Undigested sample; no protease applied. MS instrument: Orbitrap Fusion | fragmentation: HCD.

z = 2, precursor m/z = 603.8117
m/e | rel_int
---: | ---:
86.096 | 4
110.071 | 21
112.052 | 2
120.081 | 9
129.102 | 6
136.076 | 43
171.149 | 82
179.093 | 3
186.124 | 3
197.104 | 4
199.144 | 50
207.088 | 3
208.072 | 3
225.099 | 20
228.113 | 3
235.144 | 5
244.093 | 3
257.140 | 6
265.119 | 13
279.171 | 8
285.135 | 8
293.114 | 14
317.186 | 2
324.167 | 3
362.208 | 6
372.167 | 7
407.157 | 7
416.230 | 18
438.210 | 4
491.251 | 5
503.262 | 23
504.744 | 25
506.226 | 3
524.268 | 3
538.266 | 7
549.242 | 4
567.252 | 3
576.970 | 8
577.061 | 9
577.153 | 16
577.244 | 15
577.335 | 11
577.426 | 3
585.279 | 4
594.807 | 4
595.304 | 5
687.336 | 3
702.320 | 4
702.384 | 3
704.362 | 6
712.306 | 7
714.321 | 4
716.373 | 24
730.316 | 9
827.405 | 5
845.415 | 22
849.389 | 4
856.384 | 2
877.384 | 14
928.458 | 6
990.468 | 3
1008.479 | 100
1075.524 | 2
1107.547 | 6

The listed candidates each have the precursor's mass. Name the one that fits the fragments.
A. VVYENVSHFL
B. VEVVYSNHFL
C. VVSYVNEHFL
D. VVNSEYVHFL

A; VVYENVSHFL. Matched b and y ions stand at 15 for A, 6 for B, 9 for C and 9 for D.

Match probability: 99%
Ions assigned:
y8 1008.479
a2 171.149
b2 199.144
immonium Y 136.076
y8(2+) 504.744
y6 716.373
y4 503.262
y7 845.415
immonium H 110.071
int. SH 225.099
y3 416.230
int. YE 293.114
int. YE-28 265.119
immonium F 120.081
int. HF 285.135
y2 279.171
int. SHF 372.167
int. YEN 407.157
b9(2+) 538.266
b3 362.208
y9 1107.547
b6 704.362
int. HF-28 257.140
b8 928.458
b4 491.251
prec-17(2+) 595.304
y7-18 827.405
int. SH-28 197.104
prec-18(2+) 594.807
int. NVSH 438.210
immonium L/I 86.096
int. VYEN 506.226
int. VSH 324.167
int. EN 244.093
int. SH-18 207.088
b6-17 687.336
y8-18 990.468
b9 1075.524